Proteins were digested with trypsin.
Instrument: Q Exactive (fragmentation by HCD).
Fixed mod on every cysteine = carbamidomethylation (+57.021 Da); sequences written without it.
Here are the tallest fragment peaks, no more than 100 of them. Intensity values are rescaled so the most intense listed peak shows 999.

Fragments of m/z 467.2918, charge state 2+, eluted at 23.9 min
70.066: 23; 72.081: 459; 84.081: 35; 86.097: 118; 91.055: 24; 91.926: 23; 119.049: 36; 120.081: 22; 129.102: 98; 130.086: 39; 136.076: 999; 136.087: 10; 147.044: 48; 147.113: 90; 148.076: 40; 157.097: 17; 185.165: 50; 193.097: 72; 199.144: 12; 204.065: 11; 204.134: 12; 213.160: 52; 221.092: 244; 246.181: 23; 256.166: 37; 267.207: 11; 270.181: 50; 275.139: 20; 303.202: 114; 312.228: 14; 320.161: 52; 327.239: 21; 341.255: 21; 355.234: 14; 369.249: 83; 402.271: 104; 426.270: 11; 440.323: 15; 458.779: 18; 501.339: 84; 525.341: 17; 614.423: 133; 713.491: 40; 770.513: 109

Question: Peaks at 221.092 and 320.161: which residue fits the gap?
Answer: The spacing of 99.069 matches valine (V), whose residue mass is 99.068.

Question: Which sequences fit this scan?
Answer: YGVLVVGVK (99%)

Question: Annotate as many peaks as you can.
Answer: 136.076 is imm. Y, 72.081 is imm. V, 221.092 is b_2, 614.423 is y_6, 86.097 is imm. L/I, 303.202 is y_3, 770.513 is y_8, 402.271 is y_4, 129.102 is y_1-H2O, 147.113 is y_1, 501.339 is y_5, 369.249 is int GVLV, 193.097 is a_2, 213.160 is int VL, 320.161 is b_3, 270.181 is int GVL, 185.165 is int VL-CO, 713.491 is y_7, 130.086 is y_1-NH3, 256.166 is int VVG, 84.081 is imm. K-NH3, 246.181 is y_2, 458.779 is p-NH3²⁺, 157.097 is int GV, 312.228 is int VLV, 355.234 is int VVGV, 199.144 is int VV

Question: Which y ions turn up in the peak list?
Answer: y1, y2, y3, y4, y5, y6, y7 and y8.

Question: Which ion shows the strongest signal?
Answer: m/z 136.076 corresponds to imm. Y, i.e. the immonium ion of tyrosine.

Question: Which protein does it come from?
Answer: Trk system potassium uptake protein TrkA (trkA, B5Y9D8, Coprothermobacter proteolyticus), residues 173 to 181.